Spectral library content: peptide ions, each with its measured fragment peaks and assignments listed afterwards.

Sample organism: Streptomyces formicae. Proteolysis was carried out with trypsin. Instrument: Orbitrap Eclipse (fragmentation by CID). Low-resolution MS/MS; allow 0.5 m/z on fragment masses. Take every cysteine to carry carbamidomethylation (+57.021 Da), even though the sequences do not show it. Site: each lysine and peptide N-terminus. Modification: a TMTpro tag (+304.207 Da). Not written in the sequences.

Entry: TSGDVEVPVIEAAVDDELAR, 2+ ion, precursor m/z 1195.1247
{359.22, 1%} (y3)
{406.17, 4%} (b1)
{488.31, 10%} (y4)
{489.23, 2%} (y4 M+1)
{493.28, 2%}
{550.45, 1%}
{569.30, 1%}
{603.30, 12%} (y5)
{604.27, 5%} (y5 M+1)
{665.35, 29%} (b4)
{666.38, 7%} (b4 M+1)
{718.30, 3%} (y6)
{719.28, 2%}
{764.47, 8%} (b5)
{765.40, 6%}
{817.38, 2%} (y7)
{818.47, 2%}
{825.48, 1%}
{849.46, 1%}
{865.35, 2%}
{866.34, 2%}
{875.45, 1%}
{876.65, 1%}
{888.39, 3%} (y8)
{889.36, 3%}
{893.48, 35%} (b6)
{894.43, 22%} (b6 M+1)
{895.32, 1%}
{959.51, 8%} (y9)
{960.42, 8%}
{964.57, 6%} (a7)
{965.65, 1%}
{975.57, 2%}
{992.49, 67%} (b7)
{992.95, 4%}
{993.52, 38%}
{994.12, 3%}
{994.64, 3%}
{1033.54, 1%}
{1088.58, 11%} (y10)
{1089.46, 8%}
{1090.54, 3%}
{1151.00, 1%}
{1155.65, 1%}
{1161.51, 1%}
{1164.59, 2%}
{1173.61, 1%}
{1177.59, 2%}
{1201.64, 3%} (y11)
{1202.60, 2%} (y11 M+1)
{1273.61, 1%}
{1301.68, 6%} (b10)
{1302.67, 7%}
{1379.68, 2%}
{1380.81, 3%} (y13-NH3)
{1381.73, 1%} (y13-NH3 M+1)
{1397.27, 2%}
{1397.74, 53%} (y13)
{1398.76, 100%}
{1399.67, 12%}
{1400.33, 1%}
{1430.74, 4%} (b11)
{1431.77, 9%}
{1432.80, 1%}
{1496.74, 9%} (y14)
{1497.80, 21%}
{1498.88, 3%}
{1501.88, 3%} (b12)
{1502.71, 3%} (b12 M+1)
{1572.89, 1%} (b13)
{1573.88, 3%}
{1608.81, 1%}
{1625.77, 6%} (y15)
{1626.85, 18%}
{1627.81, 2%}
{1671.99, 2%}
{1672.87, 3%}
{1673.61, 1%}
{1724.56, 1%}
{1724.89, 10%} (y16)
{1725.39, 3%}
{1725.95, 39%}
{1726.93, 7%}
{1763.75, 1%}
{1786.96, 4%} (b15)
{1787.88, 9%}
{1788.32, 2%}
{1789.02, 1%}
{1822.95, 1%}
{1840.89, 3%}
{1896.83, 1%}
{1897.82, 5%}
{1901.81, 2%}
{1902.96, 7%}
{1983.92, 1%}
{1984.88, 9%}
{1985.38, 1%}
{1985.96, 2%}
Chance of being right: 0.99